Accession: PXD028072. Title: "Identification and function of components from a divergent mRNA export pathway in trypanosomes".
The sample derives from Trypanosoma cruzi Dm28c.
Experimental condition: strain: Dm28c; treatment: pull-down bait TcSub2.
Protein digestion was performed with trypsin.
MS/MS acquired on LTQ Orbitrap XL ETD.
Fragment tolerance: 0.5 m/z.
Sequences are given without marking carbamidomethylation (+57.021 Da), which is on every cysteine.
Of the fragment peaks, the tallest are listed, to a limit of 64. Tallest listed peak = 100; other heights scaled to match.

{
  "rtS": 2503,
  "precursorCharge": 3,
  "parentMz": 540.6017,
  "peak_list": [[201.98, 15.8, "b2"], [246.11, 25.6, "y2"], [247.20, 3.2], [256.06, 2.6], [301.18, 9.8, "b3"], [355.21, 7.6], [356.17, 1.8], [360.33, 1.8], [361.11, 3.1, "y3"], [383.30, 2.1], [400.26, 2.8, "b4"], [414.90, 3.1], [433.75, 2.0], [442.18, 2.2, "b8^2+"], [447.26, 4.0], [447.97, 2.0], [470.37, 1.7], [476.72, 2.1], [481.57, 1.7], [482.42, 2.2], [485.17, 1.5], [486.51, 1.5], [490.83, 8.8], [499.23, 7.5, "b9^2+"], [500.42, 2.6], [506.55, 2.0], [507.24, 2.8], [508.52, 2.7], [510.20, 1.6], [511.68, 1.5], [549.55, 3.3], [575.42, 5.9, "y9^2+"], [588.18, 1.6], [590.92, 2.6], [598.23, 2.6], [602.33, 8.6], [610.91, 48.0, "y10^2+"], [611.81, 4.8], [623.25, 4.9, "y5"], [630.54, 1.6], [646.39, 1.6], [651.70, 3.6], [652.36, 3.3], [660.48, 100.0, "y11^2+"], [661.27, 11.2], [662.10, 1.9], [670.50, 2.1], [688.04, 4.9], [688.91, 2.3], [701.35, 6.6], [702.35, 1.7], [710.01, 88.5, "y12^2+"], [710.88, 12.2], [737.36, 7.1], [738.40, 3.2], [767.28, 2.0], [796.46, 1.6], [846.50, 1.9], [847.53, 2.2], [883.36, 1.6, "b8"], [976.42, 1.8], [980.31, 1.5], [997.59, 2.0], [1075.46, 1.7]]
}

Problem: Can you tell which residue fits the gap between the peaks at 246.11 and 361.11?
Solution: Measured gap 115.00 versus residue mass 115.03: a match to aspartate (D).

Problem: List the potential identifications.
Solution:
* SNVVAHFQNVYDAR	0.99

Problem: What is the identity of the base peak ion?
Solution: The peak at m/z 660.48 belongs to y11^2+, i.e. the last 11 residues (VAHFQNVYDAR), charge 2+.